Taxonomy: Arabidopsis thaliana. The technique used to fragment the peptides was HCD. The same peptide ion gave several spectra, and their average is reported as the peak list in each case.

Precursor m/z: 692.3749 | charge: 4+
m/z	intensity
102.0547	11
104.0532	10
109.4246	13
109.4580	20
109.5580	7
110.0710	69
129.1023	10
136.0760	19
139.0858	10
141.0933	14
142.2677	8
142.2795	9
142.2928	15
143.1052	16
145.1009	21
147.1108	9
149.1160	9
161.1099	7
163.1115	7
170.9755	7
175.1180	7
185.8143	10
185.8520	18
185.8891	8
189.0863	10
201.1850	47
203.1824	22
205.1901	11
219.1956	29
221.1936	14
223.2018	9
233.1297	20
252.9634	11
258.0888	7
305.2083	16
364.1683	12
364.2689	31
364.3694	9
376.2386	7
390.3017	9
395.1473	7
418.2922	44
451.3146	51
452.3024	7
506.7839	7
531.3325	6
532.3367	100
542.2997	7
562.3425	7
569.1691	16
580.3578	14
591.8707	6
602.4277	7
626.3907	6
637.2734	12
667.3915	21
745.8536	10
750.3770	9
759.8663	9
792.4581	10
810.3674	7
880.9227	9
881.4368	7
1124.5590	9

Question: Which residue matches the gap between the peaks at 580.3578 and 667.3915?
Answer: Observed difference: 87.0337. Matching residue: serine (S). Residue mass: 87.0320.

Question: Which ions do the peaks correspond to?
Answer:
immonium E	102.0547
immonium M	104.0532
immonium H	110.0710
immonium Y	136.0760
whole tag	305.2083
a1	390.3017
internal PC[+57.0215]H	395.1473
b1	418.2922
y1	451.3146
b2	532.3367
y2-H2O	562.3425
y2	580.3578
internal PC[+57.0215]HIE	637.2734
y3	667.3915
b10^2	759.8663
b4	792.4581
b12^2	880.9227
b12^2+i	881.4368
b7	1124.5590

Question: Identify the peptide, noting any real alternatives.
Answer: [+304.2054]-INPYMSNPC[+57.0215]HIELILSEK[+304.2054] - 99%

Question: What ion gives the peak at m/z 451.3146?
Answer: The peak at m/z 451.3146 is assigned to y1, which represents the last residue (K), charge 1+.

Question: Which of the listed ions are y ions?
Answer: y1, y2 and y3.